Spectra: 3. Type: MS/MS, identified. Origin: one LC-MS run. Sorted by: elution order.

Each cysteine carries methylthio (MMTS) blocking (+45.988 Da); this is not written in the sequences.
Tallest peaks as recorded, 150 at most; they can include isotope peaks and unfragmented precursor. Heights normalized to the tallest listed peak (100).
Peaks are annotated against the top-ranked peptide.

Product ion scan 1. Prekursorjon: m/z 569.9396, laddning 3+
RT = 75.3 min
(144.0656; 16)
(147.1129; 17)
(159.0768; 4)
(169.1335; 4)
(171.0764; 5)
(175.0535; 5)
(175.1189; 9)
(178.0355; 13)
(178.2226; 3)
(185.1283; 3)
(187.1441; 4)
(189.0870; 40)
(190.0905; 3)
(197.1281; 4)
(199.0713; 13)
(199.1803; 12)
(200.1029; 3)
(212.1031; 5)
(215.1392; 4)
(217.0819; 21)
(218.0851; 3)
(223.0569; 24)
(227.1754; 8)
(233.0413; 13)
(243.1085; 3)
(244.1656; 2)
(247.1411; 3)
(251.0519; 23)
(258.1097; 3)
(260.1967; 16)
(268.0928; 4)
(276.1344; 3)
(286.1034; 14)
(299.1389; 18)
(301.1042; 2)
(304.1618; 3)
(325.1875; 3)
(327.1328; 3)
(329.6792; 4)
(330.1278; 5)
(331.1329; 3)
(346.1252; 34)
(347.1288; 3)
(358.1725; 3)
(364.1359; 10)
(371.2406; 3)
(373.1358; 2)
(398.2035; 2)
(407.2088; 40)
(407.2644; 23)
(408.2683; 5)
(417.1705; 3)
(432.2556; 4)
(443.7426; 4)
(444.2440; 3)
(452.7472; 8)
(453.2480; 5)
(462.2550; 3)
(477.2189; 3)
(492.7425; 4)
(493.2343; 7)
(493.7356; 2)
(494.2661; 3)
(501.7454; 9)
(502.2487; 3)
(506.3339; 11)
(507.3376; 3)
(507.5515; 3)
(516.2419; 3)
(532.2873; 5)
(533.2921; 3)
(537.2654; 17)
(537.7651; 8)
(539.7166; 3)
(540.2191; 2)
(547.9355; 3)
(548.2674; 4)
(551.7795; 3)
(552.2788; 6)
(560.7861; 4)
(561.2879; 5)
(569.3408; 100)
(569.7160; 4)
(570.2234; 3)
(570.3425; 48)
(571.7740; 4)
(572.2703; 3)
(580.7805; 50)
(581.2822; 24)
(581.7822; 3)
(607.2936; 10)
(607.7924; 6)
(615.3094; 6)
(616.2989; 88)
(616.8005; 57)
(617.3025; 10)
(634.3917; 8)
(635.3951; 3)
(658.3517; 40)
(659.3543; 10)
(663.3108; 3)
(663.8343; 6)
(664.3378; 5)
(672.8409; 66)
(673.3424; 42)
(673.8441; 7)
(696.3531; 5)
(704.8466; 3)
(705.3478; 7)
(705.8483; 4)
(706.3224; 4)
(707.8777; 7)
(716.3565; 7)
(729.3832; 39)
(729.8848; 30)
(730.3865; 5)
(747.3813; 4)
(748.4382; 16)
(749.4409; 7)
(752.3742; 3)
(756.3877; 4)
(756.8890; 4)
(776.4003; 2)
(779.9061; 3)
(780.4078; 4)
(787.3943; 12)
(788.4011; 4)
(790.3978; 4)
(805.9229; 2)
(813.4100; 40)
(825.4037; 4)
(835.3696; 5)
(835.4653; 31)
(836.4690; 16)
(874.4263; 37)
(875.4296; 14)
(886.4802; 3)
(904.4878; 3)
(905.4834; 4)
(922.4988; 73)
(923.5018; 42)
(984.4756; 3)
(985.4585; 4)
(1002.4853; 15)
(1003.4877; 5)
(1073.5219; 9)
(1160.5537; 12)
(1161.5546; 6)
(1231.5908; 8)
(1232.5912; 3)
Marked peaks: [(175.1189, "y1+ +R"), (304.1618, "y2+ +E"), (432.2556, "y3+ +K"), (658.3517, "y5+ +PE"), (329.6792, "y5++"), (787.3943, "y6+ +E"), (874.4263, "y7+ +S"), (1002.4853, "y8+ +Q"), (501.7454, "y8++"), (1073.5219, "y9+ +A"), (537.2654, "y9++"), (1160.5537, "y10+ +S"), (580.7805, "y10++"), (1231.5908, "y11+ +A"), (616.2989, "y11++"), (672.8409, "y12++ +L"), (729.3832, "y13++ +L"), (779.9061, "y14++ +T"), (251.0519, "b2+ +CT"), (364.1359, "b3+ +L"), (477.2189, "b4+ +L"), (706.3224, "b7+ +ASA"), (984.4756, "y8-H2O+"), (985.4585, "y8-NH3+"), (492.7425, "y8-H2O++"), (493.2343, "y8-NH3++"), (571.7740, "y10-H2O++"), (607.2936, "y11-H2O++"), (663.8343, "y12-H2O++"), (233.0413, "b2-H2O+"), (346.1252, "b3-H2O+"), (223.0569, "a2+"), (159.0768, "internal-AS"), (185.1283, "internal-LA"), (187.1441, "internal-TL-CO"), (189.0870, "internal-SE-CO"), (197.1281, "internal-TL-H2O"), (199.0713, "internal-SE-H2O"), (199.1803, "internal-LL-CO"), (200.1029, "internal-AQ"), (215.1392, "internal-TL"), (217.0819, "internal-SE"), (227.1754, "internal-LL"), (358.1725, "internal-ASAQ"), (190.0905, "internal-SE-CO isotope"), (218.0851, "internal-SE isotope"), (347.1288, "b3-H2O+ isotope"), (493.7356, "y8-NH3++ isotope"), (502.2487, "y8++ isotope"), (537.7651, "y9++ isotope"), (572.2703, "y10-H2O++ isotope"), (581.2822, "y10++ isotope"), (581.7822, "y10++ 2nd isotope"), (607.7924, "y11-H2O++ isotope"), (616.8005, "y11++ isotope"), (617.3025, "y11++ 2nd isotope"), (659.3543, "y5+ isotope"), (664.3378, "y12-H2O++ isotope"), (673.3424, "y12++ isotope"), (673.8441, "y12++ 2nd isotope"), (729.8848, "y13++ isotope"), (730.3865, "y13++ 2nd isotope"), (780.4078, "y14++ isotope"), (788.4011, "y6+ isotope"), (875.4296, "y7+ isotope"), (1003.4877, "y8+ isotope"), (1161.5546, "y10+ isotope"), (1232.5912, "y11+ isotope")]
Ranked matches:
1. CTLLASAQSEPEKER 0.99
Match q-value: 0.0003; From protein: U5 small nuclear ribonucleoprotein 200 kDa helicase (Snrnp200, Q6P4T2); Cleavage: one end was not made by the enzyme

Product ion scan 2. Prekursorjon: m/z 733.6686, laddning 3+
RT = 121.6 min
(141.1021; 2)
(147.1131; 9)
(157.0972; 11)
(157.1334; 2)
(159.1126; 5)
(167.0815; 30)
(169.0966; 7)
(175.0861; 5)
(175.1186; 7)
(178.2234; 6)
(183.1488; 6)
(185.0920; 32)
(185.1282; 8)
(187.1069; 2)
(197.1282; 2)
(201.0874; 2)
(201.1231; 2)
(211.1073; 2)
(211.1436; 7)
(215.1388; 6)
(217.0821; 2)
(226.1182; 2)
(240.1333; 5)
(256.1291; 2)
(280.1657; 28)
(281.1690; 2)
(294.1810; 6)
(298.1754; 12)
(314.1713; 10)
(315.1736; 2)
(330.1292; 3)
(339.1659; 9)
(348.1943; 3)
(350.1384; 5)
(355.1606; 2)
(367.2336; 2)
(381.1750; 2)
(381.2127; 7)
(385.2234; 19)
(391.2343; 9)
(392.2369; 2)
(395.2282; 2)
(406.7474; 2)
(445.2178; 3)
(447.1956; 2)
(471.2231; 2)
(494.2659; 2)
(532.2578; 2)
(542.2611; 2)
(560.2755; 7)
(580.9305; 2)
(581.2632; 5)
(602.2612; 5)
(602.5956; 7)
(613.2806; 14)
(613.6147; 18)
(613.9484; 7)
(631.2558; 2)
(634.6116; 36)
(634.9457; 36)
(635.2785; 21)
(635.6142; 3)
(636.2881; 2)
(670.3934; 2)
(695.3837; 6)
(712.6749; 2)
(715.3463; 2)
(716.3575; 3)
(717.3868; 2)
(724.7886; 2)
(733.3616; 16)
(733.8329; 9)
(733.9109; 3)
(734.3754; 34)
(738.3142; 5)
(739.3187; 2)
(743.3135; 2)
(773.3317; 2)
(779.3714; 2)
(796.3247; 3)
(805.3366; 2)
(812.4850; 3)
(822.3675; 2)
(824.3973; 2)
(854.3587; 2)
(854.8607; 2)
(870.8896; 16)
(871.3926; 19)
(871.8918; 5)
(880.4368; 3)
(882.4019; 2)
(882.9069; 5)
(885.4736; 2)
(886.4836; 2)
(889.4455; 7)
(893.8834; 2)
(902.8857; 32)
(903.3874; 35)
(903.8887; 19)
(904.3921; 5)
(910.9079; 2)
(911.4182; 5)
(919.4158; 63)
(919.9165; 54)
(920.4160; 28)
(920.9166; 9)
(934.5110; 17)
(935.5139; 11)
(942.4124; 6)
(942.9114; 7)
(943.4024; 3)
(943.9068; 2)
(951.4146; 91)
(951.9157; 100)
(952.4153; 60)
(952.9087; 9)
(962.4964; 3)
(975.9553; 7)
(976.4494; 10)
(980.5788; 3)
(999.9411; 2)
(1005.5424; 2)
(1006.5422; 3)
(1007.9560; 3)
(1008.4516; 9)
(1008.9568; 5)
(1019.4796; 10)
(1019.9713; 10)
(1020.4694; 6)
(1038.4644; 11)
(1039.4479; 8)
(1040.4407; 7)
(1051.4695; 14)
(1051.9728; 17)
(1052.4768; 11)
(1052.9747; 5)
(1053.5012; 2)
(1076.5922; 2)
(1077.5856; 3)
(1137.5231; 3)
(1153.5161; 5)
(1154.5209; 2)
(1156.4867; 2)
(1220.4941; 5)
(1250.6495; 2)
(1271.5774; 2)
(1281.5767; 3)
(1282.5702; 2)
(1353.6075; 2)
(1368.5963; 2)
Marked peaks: [(147.1131, "y1+ +K"), (294.1810, "y2+ +F"), (381.2127, "y3+ +S"), (631.2558, "y5+ +CT"), (854.3587, "y14++"), (902.8857, "y15++ +P"), (951.4146, "y16++ +P"), (634.6116, "y16+++"), (1007.9560, "y17++ +L"), (1051.4695, "y18++ +S"), (185.0920, "b2+ +PS"), (298.1754, "b3+ +L"), (395.2282, "b4+ +P"), (822.3675, "y14-CH4SO++"), (870.8896, "y15-CH4SO++"), (893.8834, "y15-H2O++"), (919.4158, "y16-CH4SO++"), (942.4124, "y16-H2O++"), (975.9553, "y17-CH4SO++"), (167.0815, "b2-H2O+"), (280.1657, "b3-H2O+"), (157.0972, "a2+"), (367.2336, "a4+"), (330.1292, "internal-EAE"), (471.2231, "internal-PPFE"), (281.1690, "b3-H2O+ isotope"), (634.9457, "y16+++ isotope"), (635.2785, "y16+++ 2nd isotope"), (635.6142, "y16+++ 3rd isotope"), (854.8607, "y14++ isotope"), (871.3926, "y15-CH4SO++ isotope"), (871.8918, "y15-CH4SO++ 2nd isotope"), (903.3874, "y15++ isotope"), (903.8887, "y15++ 2nd isotope"), (904.3921, "y15++ 3rd isotope"), (919.9165, "y16-CH4SO++ isotope"), (920.4160, "y16-CH4SO++ 2nd isotope"), (920.9166, "y16-CH4SO++ 3rd isotope"), (942.9114, "y16-H2O++ isotope"), (951.9157, "y16++ isotope"), (952.4153, "y16++ 2nd isotope"), (952.9087, "y16++ 3rd isotope"), (976.4494, "y17-CH4SO++ isotope"), (1051.9728, "y18++ isotope"), (1052.4768, "y18++ 2nd isotope"), (1052.9747, "y18++ 3rd isotope")]
Ranked matches:
1. PSLPPFERPEAEAM(ox)CTSFK 0.98
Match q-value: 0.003; From protein: Albumin (Alb, P07724); Cleavage: one end was not made by the enzyme

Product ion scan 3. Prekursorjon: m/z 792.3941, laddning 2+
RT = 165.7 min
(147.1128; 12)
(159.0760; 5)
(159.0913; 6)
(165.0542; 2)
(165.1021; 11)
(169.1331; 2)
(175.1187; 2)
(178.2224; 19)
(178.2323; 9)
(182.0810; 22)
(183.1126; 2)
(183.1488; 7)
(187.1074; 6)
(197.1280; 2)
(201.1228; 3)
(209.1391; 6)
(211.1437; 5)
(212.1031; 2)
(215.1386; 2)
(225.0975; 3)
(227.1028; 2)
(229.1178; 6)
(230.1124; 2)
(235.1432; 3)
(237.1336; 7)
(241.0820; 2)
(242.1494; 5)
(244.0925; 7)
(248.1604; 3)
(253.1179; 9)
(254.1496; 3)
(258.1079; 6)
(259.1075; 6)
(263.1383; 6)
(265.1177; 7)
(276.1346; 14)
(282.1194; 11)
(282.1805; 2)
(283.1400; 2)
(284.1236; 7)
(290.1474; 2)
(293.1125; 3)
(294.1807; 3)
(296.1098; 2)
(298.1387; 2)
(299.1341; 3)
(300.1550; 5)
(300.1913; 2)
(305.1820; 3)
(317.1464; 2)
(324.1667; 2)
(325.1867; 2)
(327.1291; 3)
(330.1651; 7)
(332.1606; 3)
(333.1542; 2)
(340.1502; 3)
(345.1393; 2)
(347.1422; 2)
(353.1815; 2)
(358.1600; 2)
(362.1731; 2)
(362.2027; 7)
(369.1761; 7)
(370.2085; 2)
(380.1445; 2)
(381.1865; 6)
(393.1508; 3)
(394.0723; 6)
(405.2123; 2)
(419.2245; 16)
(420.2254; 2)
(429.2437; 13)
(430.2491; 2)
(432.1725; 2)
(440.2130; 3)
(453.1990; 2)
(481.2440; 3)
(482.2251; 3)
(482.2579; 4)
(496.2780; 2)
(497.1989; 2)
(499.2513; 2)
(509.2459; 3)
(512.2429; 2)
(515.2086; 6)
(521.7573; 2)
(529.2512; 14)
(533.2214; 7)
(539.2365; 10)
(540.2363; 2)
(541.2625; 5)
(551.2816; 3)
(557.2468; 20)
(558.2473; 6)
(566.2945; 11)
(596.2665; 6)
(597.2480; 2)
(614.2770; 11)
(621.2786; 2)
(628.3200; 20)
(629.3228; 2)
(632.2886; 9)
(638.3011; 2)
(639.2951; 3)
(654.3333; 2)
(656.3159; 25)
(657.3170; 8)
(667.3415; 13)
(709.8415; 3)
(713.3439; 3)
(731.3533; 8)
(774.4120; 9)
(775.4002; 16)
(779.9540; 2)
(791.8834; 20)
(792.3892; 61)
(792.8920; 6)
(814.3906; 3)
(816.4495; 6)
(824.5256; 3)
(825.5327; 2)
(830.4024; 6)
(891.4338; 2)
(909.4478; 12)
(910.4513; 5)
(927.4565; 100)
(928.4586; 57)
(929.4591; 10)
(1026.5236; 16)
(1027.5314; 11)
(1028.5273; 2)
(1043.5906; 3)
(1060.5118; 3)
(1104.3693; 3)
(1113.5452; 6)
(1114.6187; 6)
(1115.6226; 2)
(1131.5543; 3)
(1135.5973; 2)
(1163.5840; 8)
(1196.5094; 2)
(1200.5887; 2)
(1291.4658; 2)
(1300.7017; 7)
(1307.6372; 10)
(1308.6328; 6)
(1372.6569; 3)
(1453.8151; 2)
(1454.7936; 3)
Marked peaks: [(182.0810, "y1+ +Y"), (253.1179, "y2+ +A"), (340.1502, "y3+ +S"), (639.2951, "y6+ +DAL"), (317.1464, "b3+ +STQ"), (432.1725, "b4+ +D"), (533.2214, "b5+ +T"), (632.2886, "b6+ +V"), (731.3533, "b7+ +V"), (1060.5118, "b10+ +TLD"), (1131.5543, "b11+ +A"), (621.2786, "y6-H2O+"), (299.1341, "b3-H2O+"), (515.2086, "b5-H2O+"), (614.2770, "b6-H2O+"), (713.3439, "b7-H2O+"), (814.3906, "b8-H2O+"), (1113.5452, "b11-H2O+"), (792.3892, "precursor++"), (792.8920, "precursor++ isotope")]
Ranked matches:
1. STQDTVVTLDALSAY 0.90
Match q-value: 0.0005; Cleavage: one end was not made by the enzyme

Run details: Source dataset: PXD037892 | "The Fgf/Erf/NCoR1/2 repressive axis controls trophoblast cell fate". Source organism: Mus musculus. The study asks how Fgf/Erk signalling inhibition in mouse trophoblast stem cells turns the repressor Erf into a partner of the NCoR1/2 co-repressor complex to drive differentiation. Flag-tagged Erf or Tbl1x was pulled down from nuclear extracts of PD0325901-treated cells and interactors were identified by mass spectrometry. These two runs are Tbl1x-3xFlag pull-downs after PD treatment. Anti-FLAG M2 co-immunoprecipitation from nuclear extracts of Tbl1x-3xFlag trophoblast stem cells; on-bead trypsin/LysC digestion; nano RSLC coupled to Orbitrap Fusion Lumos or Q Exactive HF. Protein cleavage by trypsin. Tandem mass spectra were obtained by HCD.